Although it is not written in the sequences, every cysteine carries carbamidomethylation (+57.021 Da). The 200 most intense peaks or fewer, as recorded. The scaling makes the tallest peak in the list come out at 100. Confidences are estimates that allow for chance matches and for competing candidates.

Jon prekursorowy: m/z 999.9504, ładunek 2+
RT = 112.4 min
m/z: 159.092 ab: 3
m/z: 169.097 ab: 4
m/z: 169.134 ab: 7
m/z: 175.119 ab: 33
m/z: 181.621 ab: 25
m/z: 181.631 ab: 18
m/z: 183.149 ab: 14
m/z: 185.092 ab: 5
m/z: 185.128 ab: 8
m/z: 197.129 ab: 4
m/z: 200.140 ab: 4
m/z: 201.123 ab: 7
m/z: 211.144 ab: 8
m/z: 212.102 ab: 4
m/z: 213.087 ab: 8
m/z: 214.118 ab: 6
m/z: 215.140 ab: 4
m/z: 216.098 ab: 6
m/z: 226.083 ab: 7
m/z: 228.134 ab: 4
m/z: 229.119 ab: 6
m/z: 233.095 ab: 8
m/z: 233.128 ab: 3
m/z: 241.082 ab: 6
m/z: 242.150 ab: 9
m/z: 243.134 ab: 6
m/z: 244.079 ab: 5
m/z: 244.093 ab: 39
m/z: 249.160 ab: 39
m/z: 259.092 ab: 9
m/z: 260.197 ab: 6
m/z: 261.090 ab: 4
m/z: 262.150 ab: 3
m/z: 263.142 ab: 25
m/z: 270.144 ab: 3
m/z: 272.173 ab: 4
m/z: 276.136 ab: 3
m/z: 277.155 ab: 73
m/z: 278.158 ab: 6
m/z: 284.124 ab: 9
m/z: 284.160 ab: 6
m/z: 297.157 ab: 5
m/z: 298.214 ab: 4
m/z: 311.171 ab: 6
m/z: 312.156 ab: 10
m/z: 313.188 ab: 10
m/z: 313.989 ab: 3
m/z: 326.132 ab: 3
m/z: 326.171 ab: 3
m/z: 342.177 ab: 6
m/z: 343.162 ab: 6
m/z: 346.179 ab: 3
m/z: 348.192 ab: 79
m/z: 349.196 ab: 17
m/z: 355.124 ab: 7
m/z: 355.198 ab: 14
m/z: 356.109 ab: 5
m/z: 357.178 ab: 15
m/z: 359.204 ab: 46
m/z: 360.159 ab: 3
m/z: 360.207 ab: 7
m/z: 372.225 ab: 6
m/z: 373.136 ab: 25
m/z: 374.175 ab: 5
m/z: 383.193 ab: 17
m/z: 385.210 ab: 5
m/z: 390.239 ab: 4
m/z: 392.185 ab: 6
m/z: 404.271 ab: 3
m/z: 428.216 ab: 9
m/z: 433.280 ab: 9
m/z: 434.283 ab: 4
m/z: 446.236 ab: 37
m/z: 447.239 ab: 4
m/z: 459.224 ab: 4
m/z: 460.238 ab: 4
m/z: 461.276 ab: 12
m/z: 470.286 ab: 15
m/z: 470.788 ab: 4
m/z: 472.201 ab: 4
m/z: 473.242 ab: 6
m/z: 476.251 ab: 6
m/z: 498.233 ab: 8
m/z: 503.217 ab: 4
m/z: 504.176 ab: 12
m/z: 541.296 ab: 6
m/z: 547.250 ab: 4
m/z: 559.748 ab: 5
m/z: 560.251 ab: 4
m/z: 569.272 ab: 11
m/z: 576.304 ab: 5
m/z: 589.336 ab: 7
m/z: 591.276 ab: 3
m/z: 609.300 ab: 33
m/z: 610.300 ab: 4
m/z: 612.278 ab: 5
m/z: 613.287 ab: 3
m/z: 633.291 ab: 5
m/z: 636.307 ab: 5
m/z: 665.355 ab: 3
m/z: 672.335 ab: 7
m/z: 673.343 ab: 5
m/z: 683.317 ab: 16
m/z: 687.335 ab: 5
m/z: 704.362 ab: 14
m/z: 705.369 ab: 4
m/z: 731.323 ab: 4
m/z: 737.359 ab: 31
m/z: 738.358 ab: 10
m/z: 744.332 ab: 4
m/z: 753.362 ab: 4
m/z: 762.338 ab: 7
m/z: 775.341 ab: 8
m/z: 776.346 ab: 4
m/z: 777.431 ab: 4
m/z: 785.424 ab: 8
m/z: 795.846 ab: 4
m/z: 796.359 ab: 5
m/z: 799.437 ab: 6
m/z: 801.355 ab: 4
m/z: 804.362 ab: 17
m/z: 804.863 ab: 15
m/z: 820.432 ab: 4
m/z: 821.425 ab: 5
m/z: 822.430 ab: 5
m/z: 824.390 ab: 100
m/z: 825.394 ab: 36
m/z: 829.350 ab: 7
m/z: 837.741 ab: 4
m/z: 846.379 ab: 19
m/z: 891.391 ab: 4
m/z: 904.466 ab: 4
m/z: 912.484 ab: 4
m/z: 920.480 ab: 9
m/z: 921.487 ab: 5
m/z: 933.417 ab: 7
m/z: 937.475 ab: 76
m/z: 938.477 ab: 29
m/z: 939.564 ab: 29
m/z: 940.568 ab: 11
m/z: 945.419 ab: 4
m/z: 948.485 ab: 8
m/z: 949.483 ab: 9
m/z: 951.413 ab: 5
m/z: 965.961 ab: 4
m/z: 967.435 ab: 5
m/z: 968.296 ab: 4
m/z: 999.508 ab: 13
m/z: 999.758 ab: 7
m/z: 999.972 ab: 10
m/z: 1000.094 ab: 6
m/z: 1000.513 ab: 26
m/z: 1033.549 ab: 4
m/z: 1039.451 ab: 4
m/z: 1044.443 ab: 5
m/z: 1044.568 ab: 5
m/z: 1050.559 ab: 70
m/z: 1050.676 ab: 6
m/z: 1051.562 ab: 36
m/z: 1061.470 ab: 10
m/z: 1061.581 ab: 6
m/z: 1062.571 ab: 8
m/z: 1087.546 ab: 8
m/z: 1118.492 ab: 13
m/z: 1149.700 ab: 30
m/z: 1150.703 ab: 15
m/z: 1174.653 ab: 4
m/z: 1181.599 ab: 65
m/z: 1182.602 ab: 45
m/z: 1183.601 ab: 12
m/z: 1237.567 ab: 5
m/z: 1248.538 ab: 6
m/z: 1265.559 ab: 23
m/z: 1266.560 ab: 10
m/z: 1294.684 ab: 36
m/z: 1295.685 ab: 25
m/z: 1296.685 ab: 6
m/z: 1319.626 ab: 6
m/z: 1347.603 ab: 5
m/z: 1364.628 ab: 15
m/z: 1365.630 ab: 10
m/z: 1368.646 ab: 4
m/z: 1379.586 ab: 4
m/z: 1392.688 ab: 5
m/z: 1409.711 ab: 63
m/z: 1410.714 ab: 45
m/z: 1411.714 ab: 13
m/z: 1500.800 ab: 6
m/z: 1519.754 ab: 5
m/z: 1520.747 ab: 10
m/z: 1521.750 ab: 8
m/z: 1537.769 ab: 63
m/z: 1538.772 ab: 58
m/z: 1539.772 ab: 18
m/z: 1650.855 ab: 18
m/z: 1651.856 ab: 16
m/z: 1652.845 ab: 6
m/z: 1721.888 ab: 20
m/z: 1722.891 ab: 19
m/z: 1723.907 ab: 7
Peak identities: y2 = 263.142, y3 = 392.185, b2 = 169.097, b3 = 284.124, b4 = 383.193, b5 = 569.272, b6 = 683.317, b7 = 846.379, b8 = 933.417, b9 = 1061.470, b10 = 1118.492, b11 = 1265.559, b12 = 1364.628, y3-H2O = 374.175, y4-H2O = 503.217, b7-NH3 = 829.350, b9-NH3 = 1044.443, b11-NH3 = 1248.538, b12-NH3 = 1347.603, a4 = 355.198, a11 = 1237.567, W immonium = 159.092, b11 isotope = 1266.560, b12 isotope = 1365.630
Hits: {"APDVWNYSQGFVNEEMI": "fairly confident"}
Mods: none | Elemental formula: C90H127N21O29S | Monoisotopic mass: 1997.8829 Da | Share of listed intensity explained: 10% | Bond coverage: 13 of 16 | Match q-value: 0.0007 | Observed mass: 1997.886 Da | Order taken from the database: A1-P2, N13-E14, M16-I17

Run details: The specimen is from Cricetulus griseus. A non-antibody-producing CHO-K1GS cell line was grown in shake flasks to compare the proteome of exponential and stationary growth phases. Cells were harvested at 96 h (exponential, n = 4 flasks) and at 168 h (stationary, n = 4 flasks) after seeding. Sample conditions: strain: CHO-K1GS (non-antibody producing); material: cell pellet; medium: CD FortiCHO with 4 mM L-glutamine; treatment: cycloheximide before harvest; dose: 100 µg/ml for 5 min; time: 96 h (exponential phase). Proteins were subjected to digestion with trypsin. Fragmentation: HCD; instrument: Orbitrap Eclipse.